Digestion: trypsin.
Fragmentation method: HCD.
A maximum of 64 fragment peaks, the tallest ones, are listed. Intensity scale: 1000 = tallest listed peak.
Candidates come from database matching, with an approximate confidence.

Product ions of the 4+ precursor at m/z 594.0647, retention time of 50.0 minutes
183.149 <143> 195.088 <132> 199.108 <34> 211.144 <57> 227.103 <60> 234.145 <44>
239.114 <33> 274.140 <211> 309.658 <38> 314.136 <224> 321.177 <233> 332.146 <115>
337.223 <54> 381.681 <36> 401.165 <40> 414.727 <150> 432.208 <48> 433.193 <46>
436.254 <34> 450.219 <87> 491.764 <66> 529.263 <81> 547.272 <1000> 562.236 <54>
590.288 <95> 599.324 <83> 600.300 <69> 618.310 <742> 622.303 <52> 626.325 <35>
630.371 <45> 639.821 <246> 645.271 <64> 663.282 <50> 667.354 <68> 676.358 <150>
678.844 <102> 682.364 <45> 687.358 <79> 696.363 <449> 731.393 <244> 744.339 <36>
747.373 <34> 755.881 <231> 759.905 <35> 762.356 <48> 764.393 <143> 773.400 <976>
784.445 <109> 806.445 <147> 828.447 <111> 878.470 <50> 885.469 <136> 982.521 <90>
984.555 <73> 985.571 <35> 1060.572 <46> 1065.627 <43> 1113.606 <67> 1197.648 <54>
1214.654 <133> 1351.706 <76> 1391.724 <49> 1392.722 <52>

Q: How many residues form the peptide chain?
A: It has 22 residues.

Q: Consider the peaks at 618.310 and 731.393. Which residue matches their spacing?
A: The gap comes to 113.083. The residue that fits is leucine or isoleucine (L/I), residue mass 113.084.

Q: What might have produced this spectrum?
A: GHHTETVFNRVLPGPIAPESSK, very strong

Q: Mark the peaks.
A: 234.15 y2; 321.18 y3; 450.22 y4; 547.27 y5; 274.14 y5^2+; 618.31 y6; 309.66 y6^2+; 731.39 y7; 828.45 y8; 414.73 y8^2+; 885.47 y9; 982.52 y10; 491.76 y10^2+; 806.45 y15^2+; 195.09 b2; 332.15 b3; 433.19 b4; 562.24 b5; 663.28 b6; 762.36 b7; 381.68 b7^2+; 590.29 b10^2+; 639.82 b11^2+; 1391.72 b12; 696.36 b12^2+; 773.40 b14^2+; 878.47 b16^2+; 432.21 y4-H2O; 529.26 y5-H2O; 600.30 y6-H2O; 314.14 b3-H2O; 645.27 b6-H2O; 744.34 b7-H2O; 687.36 b12-H2O^2+; 764.39 b14-H2O^2+; 183.15 internal-LP-CO; 199.11 internal-PE-CO; 211.14 internal-LP; 227.10 internal-PE; 239.11 internal-HT; 401.17 internal-PESS; 436.25 internal-PGPIA; 1392.72 b12 isotope

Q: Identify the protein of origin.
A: Chromodomain-helicase-DNA-binding protein 8 (CHD8, Q9HCK8), residues 2395 to 2416.

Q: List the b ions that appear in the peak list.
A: b2, b3, b4, b5, b6, b7, b10, b11, b12, b14 and b16.

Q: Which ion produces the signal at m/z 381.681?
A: That's b7^2+ at m/z 381.681, in other words the first 7 residues (GHHTETV), charge 2+.

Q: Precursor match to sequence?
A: The error is +2.5 ppm, given a calculated m/z of 594.0632.